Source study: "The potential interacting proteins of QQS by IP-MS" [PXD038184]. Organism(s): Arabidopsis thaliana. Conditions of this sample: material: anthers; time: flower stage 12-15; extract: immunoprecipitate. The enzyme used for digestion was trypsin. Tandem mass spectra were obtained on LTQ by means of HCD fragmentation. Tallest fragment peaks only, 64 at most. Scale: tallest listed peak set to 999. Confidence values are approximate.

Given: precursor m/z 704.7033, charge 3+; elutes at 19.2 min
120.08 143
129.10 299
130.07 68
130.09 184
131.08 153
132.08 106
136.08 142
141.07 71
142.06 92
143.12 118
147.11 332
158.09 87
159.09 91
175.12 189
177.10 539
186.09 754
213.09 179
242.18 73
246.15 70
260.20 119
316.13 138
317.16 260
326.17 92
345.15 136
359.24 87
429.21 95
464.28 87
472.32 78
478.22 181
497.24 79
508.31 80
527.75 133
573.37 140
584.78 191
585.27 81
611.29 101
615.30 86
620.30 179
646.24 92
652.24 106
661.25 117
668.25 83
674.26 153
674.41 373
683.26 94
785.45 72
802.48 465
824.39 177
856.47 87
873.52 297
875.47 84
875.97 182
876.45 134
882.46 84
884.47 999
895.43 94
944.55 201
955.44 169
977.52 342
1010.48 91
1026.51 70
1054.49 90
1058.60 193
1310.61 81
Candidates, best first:
#1 (+57.02)-TWGGRPENVNAAQTTLLAR, 0.80
Ion assignments: 131.08 a1, 158.09 y1-NH3, 159.09 imm(W), 175.12 y1, 186.09 int(NA), 246.15 y2, 317.16 a2, 345.15 b2, 359.24 y3, 472.32 y4, 478.22 b8(2+), 527.75 b9(2+), 573.37 y5, 584.78 b10(2+), 611.29 b11-H2O(2+), 615.30 b5, 620.30 b11(2+), 674.41 y6, 785.45 y7-NH3, 802.48 y7, 873.52 y8, 875.47 y17-H2O(2+), 875.97 y17-NH3(2+), 884.47 y17(2+), 944.55 y9, 955.44 b8, 977.52 y18(2+), 1026.51 a9, 1054.49 b9, 1058.60 y10, 1310.61 b12